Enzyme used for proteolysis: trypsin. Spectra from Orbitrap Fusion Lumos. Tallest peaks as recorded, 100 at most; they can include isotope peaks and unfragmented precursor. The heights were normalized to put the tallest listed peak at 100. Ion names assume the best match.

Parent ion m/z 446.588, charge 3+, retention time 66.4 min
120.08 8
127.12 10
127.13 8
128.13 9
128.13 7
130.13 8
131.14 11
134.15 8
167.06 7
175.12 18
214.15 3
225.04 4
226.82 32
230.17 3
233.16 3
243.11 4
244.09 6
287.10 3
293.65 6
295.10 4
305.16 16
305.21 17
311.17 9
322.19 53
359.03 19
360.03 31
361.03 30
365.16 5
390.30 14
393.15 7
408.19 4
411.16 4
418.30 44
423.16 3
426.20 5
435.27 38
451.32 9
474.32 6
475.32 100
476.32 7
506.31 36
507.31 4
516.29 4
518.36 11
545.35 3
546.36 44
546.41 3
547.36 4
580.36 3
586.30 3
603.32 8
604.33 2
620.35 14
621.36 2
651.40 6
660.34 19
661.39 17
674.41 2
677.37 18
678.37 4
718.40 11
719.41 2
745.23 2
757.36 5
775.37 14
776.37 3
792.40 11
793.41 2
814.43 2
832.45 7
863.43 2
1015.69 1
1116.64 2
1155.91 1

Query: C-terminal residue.
R (arginine).

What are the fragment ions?
120.08 -> imm. F, 127.12 -> tag reporter, 127.13 -> tag reporter, 128.13 -> tag reporter, 128.13 -> tag reporter, 130.13 -> tag reporter, 131.14 -> tag reporter, 134.15 -> tag reporter, 175.12 -> y1, 243.11 -> internal-GNA, 244.09 -> internal-GAD, 287.10 -> internal-DGN, 305.16 -> y2-NH3, 305.21 -> cleaved tag, 322.19 -> y2, 390.30 -> a1, 418.30 -> b1, 435.27 -> y3, 475.32 -> b2, 476.32 -> b2 13C, 506.31 -> y4, 507.31 -> y4 13C, 518.36 -> a3, 546.36 -> b3, 547.36 -> b3 13C, 603.32 -> y5-NH3, 604.33 -> y5-NH3 13C, 620.35 -> y5, 621.36 -> y5 13C, 660.34 -> y6-NH3, 661.39 -> b4, 677.37 -> y6, 678.37 -> y6 13C, 718.40 -> b5, 719.41 -> b5 13C, 775.37 -> y7-NH3, 776.37 -> y7-NH3 13C, 792.40 -> y7, 793.41 -> y7 13C, 814.43 -> b6-H2O, 832.45 -> b6, 863.43 -> y8

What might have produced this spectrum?
(tmtpro)-LGADGNALFR - near certain, 99%

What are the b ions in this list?
b1, b2, b3, b4, b5 and b6.

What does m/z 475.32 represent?
The ion b2 gives the peak at m/z 475.32; it corresponds to the first 2 residues (LG), charge 1+.

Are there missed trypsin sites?
No site was missed.

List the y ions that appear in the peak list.
y1, y2, y3, y4, y5, y6, y7 and y8.